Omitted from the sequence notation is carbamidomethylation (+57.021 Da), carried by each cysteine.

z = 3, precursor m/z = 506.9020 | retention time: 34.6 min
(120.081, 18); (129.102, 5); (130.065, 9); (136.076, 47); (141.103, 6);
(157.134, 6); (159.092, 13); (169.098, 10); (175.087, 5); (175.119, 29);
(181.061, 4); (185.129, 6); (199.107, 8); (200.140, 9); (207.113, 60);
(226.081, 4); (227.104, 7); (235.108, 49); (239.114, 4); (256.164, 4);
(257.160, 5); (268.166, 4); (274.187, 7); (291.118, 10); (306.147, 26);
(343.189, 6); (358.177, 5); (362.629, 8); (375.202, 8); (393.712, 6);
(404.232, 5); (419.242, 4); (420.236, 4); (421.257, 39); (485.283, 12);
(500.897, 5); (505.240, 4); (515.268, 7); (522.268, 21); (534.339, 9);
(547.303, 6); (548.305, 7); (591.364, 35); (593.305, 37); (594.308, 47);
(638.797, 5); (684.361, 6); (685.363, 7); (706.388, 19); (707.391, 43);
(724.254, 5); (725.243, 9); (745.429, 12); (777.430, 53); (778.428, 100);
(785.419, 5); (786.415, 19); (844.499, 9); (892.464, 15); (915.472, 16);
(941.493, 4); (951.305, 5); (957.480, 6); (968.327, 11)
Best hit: QNCSHDWGIFVR
How sure: firm, 99%
Mods: only the fixed ones
Measured neutral mass: 1517.684 Da
Peak annotations: {"120.081": "imm F", "159.092": "imm W", "175.119": "y1", "226.081": "b2-17", "257.160": "y2-17", "274.187": "y2", "362.629": "b6-18(2+)", "404.232": "y3-17", "421.257": "y3", "500.897": "p-18(3+)", "515.268": "y8(2+)", "534.339": "y4", "591.364": "y5", "638.797": "y10(2+)", "724.254": "b6-18", "777.430": "y6", "892.464": "y7", "968.327": "b8-17"}
Likely co-fragmented peptide: AYALAFAER, charge 2, m/z 506.27; its peaks: b2 235.108, b3 306.147, y4 522.268, y5 593.305, y6 706.388

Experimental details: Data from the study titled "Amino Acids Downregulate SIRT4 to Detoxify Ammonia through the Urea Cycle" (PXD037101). The material is from Mus musculus. The study asks how amino acids regulate ammonia removal and shows that SIRT4 removes lysine carbamylation from ornithine transcarbamylase (OTC K307) to inactivate it. These two runs are carbamyl-lysine-enriched peptide analyses of mouse liver, used to screen for carbamylated proteins. Conditions of this sample: material: liver; extract: carbamyl-lysine peptide immunoenrichment. The proteins underwent trypsin digestion. MS/MS on Orbitrap Fusion Lumos, fragmentation by HCD.